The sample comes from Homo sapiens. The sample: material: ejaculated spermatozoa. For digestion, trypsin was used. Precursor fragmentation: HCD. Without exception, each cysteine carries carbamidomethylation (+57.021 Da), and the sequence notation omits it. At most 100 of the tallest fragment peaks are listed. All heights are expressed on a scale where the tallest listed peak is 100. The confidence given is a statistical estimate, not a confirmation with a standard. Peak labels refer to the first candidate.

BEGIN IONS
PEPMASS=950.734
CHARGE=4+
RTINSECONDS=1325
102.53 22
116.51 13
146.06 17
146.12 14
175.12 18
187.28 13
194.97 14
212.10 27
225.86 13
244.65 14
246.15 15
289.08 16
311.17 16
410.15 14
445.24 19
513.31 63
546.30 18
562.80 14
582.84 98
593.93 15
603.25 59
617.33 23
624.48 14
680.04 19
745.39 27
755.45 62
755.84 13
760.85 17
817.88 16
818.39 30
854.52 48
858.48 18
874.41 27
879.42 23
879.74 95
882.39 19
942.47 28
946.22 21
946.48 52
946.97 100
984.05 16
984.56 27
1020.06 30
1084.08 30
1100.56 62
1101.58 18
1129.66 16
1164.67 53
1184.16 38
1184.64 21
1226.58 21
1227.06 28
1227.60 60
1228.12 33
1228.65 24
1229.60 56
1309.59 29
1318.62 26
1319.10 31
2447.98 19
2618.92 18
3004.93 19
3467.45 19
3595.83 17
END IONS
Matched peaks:
- y10++, 582.84
- y4+, 513.31
- y6+, 755.45
- b5+, 603.25
- y10+, 1164.67
- precursor-NH3++++, 946.48
- y7+, 854.52
- y22++, 1184.16
- y20++, 1084.08
- y18++ iso1, 984.56
- b25++, 1318.62
- b25+++, 879.42
- b23++, 1226.58
- precursor-H2O++++, 946.22
- y19+++, 680.04
- y1+, 175.12
- a1+, 146.06
- b14++, 760.85
- y18++, 984.05
- internal PNV, 311.17
- b2+, 289.08
Ranked matches:
#1 [Acetyl]-MDASRPKSSESQSSLEAPRPGPNPSPNVVNKPLQR [90%]
Formula: C159H263N51O55S
Theoretical neutral mass: 3798.9071 Da
Intensity explained: 39%
Protein match: Actin-like protein 9 (ACTL9, Q8TC94)
Residues: 1-35
Protein's organism: Homo sapiens
Measured neutral mass: 3798.907 Da
Residues the ladder does not order: M1-D2, A3-R5, P6-S13, P18-N23, P24-S25, P26-V28, N30-K31, P32-Q34